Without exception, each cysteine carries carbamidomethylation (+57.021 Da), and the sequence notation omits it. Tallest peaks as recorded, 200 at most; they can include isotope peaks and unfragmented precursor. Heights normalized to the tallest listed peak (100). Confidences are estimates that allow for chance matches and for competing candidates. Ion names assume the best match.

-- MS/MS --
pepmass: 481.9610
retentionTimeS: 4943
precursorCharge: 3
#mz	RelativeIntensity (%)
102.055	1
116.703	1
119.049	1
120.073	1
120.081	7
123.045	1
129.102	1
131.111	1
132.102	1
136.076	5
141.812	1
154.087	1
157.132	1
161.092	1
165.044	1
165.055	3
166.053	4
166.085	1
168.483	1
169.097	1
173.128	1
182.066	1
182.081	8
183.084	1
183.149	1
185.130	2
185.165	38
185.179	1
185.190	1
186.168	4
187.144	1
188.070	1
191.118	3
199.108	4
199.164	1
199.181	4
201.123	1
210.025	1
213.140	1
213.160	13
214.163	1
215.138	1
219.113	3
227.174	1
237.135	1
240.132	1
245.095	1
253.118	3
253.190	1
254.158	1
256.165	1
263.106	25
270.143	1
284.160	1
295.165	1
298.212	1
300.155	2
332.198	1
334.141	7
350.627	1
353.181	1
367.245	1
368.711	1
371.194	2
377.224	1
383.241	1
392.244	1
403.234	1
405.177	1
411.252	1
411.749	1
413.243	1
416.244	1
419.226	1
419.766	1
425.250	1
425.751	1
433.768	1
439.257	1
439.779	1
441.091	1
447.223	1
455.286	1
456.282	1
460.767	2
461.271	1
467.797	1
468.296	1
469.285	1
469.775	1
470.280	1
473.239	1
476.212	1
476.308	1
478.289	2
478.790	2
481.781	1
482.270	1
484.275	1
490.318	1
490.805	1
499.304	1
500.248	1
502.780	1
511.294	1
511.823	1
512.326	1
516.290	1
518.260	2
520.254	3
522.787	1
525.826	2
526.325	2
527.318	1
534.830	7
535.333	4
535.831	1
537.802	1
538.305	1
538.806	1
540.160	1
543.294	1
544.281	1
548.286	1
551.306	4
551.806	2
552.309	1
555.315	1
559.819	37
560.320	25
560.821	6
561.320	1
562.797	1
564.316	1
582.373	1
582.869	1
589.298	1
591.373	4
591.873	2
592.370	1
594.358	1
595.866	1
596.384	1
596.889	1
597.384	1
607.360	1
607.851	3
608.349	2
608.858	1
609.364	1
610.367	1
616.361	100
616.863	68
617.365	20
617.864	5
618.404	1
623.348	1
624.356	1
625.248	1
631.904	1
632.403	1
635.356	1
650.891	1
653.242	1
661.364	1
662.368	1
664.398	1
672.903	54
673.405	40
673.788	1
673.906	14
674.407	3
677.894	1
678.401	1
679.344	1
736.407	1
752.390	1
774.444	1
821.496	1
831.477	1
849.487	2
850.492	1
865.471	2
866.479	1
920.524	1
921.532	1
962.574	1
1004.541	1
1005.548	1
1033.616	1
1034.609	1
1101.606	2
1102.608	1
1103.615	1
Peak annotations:
616.361: y(10)++
616.863: y(10)++ M+1
672.903: y(11)++
673.405: y(11)++ M+1
185.165: a(2)
559.819: y(9)++
560.320: y(9)++ M+1
617.365: y(10)++ M+2
673.906: y(11)++ M+2
213.160: b(2)
182.081: y(1)
560.821: y(9)++ M+2
617.864: y(10)++ M+3
136.076: immonium Y
186.168: a(2) M+1
199.181: internal-II-CO
551.306: y(9)-NH3++
674.407: y(11)++ M+3
253.118: y(2)
607.851: y(10)-NH3++
865.471: y(7)
1101.606: y(9)-NH3
551.806: y(9)-NH3++ M+1
608.349: y(10)-NH3++ M+1
185.130: internal-LA
607.360: y(10)-H2O++
214.163: b(2) M+1
511.294: y(8)++
1102.608: y(9)-NH3 M+1
227.174: internal-II
623.348: y(5)
866.479: y(7) M+1
552.309: y(9)-NH3++ M+2
752.390: y(6)
631.904: b(11)++
367.245: internal-IPR
502.780: y(8)-NH3++
183.084: y(1) M+1
561.320: y(9)++ M+3
187.144: internal-TL-CO
596.889: b(10)++ M+1
102.055: immonium E
215.138: internal-TL
596.384: b(10)++
1103.615: y(9)-NH3 M+2
157.132: internal-LA-CO
624.356: y(5) M+1
Likeliest peptide: VIIPRIERTLAY
Match probability: 99%
Formula: C67H114N18O17
Intensity explained: 74%
Bonds covered: 9 of 11
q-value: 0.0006
Neutral mass: 1442.861 Da
Residues whose order the peaks leave open: R8-L10

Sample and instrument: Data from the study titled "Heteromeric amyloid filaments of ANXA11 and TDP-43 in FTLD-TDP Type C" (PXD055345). This one is from Homo sapiens. Sample conditions: material: prefrontal cortex, sarkosyl-insoluble filament extract; clinical group: FTLD-TDP type C; extract: sarkosyl-insoluble, chymotrypsin digest; fraction: 3. The digest was prepared with chymotrypsin. Mass spectrometer Q Exactive Plus, fragmentation HCD.